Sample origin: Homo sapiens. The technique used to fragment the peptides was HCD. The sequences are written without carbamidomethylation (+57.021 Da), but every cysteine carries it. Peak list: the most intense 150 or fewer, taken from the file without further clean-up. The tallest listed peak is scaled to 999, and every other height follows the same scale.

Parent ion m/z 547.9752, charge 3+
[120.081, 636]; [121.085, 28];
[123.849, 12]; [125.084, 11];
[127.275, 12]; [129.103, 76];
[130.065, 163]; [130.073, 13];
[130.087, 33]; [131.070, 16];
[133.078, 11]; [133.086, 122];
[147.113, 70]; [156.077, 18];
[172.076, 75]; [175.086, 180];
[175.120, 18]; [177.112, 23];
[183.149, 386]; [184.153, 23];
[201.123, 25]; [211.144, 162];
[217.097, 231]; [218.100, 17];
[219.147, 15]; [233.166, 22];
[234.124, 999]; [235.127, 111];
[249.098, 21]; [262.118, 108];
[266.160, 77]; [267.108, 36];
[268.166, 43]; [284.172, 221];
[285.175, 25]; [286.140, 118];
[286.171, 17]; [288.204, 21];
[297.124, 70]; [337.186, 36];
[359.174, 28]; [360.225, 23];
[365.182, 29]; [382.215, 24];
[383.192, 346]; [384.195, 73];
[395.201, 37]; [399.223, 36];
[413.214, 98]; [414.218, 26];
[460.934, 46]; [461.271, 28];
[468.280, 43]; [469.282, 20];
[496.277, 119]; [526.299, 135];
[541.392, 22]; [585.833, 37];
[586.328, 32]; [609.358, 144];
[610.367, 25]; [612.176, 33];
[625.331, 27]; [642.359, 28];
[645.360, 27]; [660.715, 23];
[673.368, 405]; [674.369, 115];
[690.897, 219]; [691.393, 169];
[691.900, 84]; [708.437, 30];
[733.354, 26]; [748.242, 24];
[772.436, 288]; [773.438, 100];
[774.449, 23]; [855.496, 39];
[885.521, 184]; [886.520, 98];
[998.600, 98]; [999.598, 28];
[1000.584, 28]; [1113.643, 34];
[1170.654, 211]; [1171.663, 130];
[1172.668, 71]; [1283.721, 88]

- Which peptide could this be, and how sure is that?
  NFPLGDILVFIEHK
Assignment confidence: 99%

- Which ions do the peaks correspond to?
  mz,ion
147.11,y1
284.17,y2
413.21,y3
526.30,y4
673.37,y5
337.19,y5++
772.44,y6
885.52,y7
998.60,y8
1113.64,y9
1170.65,y10
585.83,y10++
690.90,y12++
460.93,y12+++
262.12,b2
359.17,b3
129.10,y1-H2O
130.09,y1-NH3
266.16,y2-H2O
395.20,y3-H2O
234.12,a2
183.15,internal PL-CO
211.14,internal PL
249.10,internal EH-H2O
267.11,internal EH
268.17,internal PLG
286.14,internal LGD
383.19,internal PLGD
399.22,internal LGDI
496.28,internal PLGDI
609.36,internal PLGDIL
120.08,F immonium
121.09,F immonium 13C
184.15,internal PL-CO 13C
235.13,a2 13C
285.18,y2 13C
384.20,internal PLGD 13C
414.22,y3 13C
461.27,y12+++ 13C
610.37,internal PLGDIL 13C
674.37,y5 13C
691.39,y12++ 13C
691.90,y12++ 13C2
773.44,y6 13C
886.52,y7 13C
999.60,y8 13C
1171.66,y10 13C
1172.67,y10 13C2